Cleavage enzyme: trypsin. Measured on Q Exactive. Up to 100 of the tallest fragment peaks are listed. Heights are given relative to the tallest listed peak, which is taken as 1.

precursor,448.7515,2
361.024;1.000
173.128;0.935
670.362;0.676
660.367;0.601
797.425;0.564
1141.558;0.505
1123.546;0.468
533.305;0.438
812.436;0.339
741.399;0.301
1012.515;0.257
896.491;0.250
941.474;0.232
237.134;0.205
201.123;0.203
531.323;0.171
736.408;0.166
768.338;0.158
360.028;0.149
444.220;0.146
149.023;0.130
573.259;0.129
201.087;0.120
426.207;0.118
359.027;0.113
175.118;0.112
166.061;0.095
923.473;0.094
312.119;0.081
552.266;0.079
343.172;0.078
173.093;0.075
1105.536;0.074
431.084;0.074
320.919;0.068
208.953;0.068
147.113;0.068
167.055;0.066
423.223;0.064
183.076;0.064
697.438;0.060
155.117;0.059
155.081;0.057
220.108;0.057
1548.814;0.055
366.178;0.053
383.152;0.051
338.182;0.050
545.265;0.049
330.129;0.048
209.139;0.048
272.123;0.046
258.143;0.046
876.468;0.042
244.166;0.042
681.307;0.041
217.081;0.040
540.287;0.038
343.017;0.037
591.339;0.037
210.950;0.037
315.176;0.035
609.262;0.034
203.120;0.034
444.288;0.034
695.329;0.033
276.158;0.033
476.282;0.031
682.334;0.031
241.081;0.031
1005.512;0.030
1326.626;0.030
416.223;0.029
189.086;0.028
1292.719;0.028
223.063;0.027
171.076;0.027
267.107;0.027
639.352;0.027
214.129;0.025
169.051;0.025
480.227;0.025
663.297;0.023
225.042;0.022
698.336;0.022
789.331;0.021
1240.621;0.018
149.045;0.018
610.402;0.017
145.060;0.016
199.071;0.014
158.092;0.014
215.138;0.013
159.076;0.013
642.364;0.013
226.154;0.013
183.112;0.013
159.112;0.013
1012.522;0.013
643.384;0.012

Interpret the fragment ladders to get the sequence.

The precursor, m/z 448.7515 with charge state 2+, has neutral mass 895.488 Da.

y-ion ladder, read starting at the C-terminus, from H2O plus a proton (19.018):
y1 175.118: +156.100 = R
y? 444.288: +269.170 = a gap, perhaps L/I + R
y? 531.323: +87.035 = S
y? 660.367: +129.044 = E
y? 797.425: +137.058 = H
From the final y ion to the whole peptide (MH+): 99.07 = V

b series | from N-terminus | start H+ (1.007):
b2 237.134: +236.127 = a gap, perhaps H + V
b3 366.178: +129.044 = E

Sequence with mass gaps: VHES[269.170]R.

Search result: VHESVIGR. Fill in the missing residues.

- VIG: calculated 269.174, observed 269.170
Peptide mass: 895.488 Da (calculated).

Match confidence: 99%
Labelled peaks:
ion	m/z
y1 +R	175.12
y4 +VIG	444.29
y5 +S	531.32
y6 +E	660.37
y7 +H	797.43
b2 +VH	237.13
b3 +E	366.18
y1-NH3	158.09
y2-H2O	214.13
y6-H2O	642.36
a2	209.14
a3	338.18
p	896.49